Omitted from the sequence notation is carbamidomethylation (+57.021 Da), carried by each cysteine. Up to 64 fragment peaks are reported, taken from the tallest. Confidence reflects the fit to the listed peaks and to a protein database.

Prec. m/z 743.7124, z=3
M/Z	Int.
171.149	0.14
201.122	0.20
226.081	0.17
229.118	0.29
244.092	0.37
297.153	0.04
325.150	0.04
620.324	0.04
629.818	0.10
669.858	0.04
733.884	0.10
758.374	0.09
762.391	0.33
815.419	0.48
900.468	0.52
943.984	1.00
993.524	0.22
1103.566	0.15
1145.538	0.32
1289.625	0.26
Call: ENVSGLYQVREPVTGPGAEAR - 0.90
Calculated monoisotopic mass: 2228.1186 Da | Error: -1.4 ppm | Intensity explained: 67% | Protein match: DUF2066 domain-containing protein (PP_1666, Q88MA8) | Measured neutral mass: 2228.115 Da | Termini: one end was not made by the enzyme
Labelled peaks: 201.122: internal VT; 226.081: b2-H2O; 244.092: b2; 325.150: b3-H2O; 620.324: y12(2+); 669.858: y13(2+); 733.884: y14(2+); 758.374: y8; 815.419: b15(2+); 900.468: y17(2+); 943.984: y18(2+); 993.524: y19(2+)

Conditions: The sample was taken from Pseudomonas putida KT2440. Sample details: strain: PaW85 (KT2440 isogenic); material: whole cells; genotype: wild type; medium: M9 glucose + casamino acids; time: mid-log phase. Cleaved with trypsin. Data acquired on LTQ Orbitrap XL.